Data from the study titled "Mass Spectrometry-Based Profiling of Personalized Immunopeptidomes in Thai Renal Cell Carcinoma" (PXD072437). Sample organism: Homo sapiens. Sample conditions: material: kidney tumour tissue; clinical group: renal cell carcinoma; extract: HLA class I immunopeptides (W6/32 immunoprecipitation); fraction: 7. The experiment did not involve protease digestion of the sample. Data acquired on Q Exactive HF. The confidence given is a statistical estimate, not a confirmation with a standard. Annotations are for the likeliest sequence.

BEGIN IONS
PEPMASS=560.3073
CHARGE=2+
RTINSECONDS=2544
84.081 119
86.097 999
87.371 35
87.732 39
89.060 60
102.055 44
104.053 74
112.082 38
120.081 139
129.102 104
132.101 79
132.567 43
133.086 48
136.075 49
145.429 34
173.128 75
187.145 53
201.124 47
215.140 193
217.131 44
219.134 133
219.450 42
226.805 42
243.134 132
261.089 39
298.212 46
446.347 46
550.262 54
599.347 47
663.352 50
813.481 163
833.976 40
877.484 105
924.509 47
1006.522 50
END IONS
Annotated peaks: 86.097: imm(L/I) | 102.055: imm(E) | 104.053: imm(M) | 132.101: y1 | 215.140: a2 | 243.134: b2 | 550.262: y4 | 599.347: y5-CH4SO | 663.352: y5 | 813.481: y7-CH4SO | 877.484: y7 | 924.509: b8-CH4SO | 1006.522: y8
Proposed sequence: IETLIRDM[+15.9949]L, 0.70; LETILRM[+15.9949]LD, 0.30
Observed mass: 1118.600 Da